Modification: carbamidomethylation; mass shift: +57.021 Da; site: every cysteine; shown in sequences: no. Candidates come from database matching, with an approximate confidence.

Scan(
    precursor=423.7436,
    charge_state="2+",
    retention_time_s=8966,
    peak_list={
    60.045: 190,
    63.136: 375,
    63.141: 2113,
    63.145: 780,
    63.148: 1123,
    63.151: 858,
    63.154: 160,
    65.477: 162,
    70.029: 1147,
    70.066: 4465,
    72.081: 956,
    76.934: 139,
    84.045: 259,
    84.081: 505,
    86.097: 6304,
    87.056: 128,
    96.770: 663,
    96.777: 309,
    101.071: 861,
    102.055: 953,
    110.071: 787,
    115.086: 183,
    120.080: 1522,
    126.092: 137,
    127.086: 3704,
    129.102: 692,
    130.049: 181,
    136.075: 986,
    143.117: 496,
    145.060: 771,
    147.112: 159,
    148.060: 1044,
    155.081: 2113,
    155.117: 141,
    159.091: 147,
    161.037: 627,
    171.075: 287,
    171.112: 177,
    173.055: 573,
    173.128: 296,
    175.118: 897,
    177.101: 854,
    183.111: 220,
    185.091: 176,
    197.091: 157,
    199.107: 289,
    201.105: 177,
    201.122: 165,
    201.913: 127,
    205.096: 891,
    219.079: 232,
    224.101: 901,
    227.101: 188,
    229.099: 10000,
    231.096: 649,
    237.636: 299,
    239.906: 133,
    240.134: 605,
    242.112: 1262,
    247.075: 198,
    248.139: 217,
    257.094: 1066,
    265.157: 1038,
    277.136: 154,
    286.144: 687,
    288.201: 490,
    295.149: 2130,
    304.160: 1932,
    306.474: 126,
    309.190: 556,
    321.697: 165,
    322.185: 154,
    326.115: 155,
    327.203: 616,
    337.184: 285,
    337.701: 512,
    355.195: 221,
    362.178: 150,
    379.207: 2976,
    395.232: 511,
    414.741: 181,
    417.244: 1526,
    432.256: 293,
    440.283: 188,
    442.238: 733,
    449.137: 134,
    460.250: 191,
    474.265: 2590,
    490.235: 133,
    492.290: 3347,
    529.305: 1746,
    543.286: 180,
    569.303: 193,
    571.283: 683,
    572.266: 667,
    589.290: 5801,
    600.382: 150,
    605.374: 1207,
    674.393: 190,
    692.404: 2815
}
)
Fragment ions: 175.118 (y1), 322.185 (y2), 379.207 (y3), 492.290 (y4), 605.374 (y5), 692.404 (y6), 395.232 (y7++), 155.081 (b2), 242.112 (b3), 355.195 (b4), 362.178 (y3-NH3), 674.393 (y6-H2O), 337.701 (y6-H2O++), 224.101 (b3-H2O), 337.184 (b4-H2O), 127.086 (a2), 327.203 (a4), 414.741 (p-H2O++), 60.045 (immonium S), 70.066 (immonium P), 86.097 (immonium L/I), 120.080 (immonium F)
Peptide call: GPSLLGFR
Estimated confidence: confident, 99%
Modifications: none
Calculated mass: 845.4759 Da
Precursor mass error: -3.9 ppm
Matched intensity: 37%
Backbone bonds with an ion: 7 of 7
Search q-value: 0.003
Observed mass: 845.473 Da
Order taken from the database: none

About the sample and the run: Proteins extracted in 2% SDC with sonication, reduced, alkylated and digested twice with trypsin, desalted on C18 tips; label-free reverse-phase nanoLC (180 min gradient) on a Q Exactive Plus, positive mode, top-10 HCD. The sample: organism: Synechococcus; treatment: cyanophage infection. Enzyme: trypsin. For these spectra the fragmentation method was HCD.